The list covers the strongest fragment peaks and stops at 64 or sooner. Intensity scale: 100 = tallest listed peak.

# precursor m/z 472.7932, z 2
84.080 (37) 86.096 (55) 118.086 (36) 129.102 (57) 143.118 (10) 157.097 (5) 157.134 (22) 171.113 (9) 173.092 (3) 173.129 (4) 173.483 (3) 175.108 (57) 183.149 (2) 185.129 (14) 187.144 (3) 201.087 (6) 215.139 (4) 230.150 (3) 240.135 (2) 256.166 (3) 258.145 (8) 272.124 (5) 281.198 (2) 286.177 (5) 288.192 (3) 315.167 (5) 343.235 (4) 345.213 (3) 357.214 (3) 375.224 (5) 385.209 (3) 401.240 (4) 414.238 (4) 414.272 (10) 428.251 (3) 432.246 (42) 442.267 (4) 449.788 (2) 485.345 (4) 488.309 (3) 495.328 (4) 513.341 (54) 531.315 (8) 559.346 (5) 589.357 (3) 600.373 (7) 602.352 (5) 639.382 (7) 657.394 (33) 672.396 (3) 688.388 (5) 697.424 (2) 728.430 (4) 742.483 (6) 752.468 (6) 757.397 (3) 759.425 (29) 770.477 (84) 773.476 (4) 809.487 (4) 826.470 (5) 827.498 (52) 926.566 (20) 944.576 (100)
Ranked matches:
- KTLAVSGLGV	confident, 99%
Mods: none; Elemental formula: C42H77N11O13; Monoisotopic mass: 943.5702 Da; Error: +1.7 ppm; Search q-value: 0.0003; Source protein: DNA topoisomerase 2-alpha (TOP2A, P11388); Observed mass: 943.572 Da
Peak assignments: 84.080: immonium K-17, 86.096: immonium L/I, 118.086: y1, 143.118: internal AV-28, 157.097: y2-18, 171.113: internal AV, 175.108: y2, 187.144: internal TL-28, 215.139: internal TL, 230.150: b2, 240.135: internal AVS-18, 258.145: internal AVS, 286.177: internal TLA, 288.192: y3, 315.167: internal AVSG, 343.235: b3, 345.213: y4, 357.214: internal VSGL, 414.238: y5-18, 414.272: b4, 432.246: y5, 485.345: a5, 495.328: b5-18, 513.341: b5, 531.315: y6, 600.373: b6, 602.352: y7, 639.382: b7-18, 657.394: b7, 697.424: y8-18, 742.483: a8, 752.468: b8-18, 770.477: b8, 809.487: b9-18, 827.498: b9, 944.576: parent
Likely interfering peptide: ALAEALKEV/2 at m/z 472.28, with 185.129: b2, 256.166: b3, 375.224: y3, 385.209: b4, 488.309: y4, 559.346: y5, 688.388: y6, 759.425: y7, 826.470: b8

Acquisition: The sample was taken from Homo sapiens. Experimental condition: run type: fraction series; strain: SK-N-MC expressing HLA-A*02:01; material: cells; health: Ewing sarcoma; treatment: untreated; extract: HLA class I peptides (bb7.2 immunoprecipitation); fraction: 10. No protease step here; the peptides were measured undigested. Acquisition was done on Orbitrap Fusion.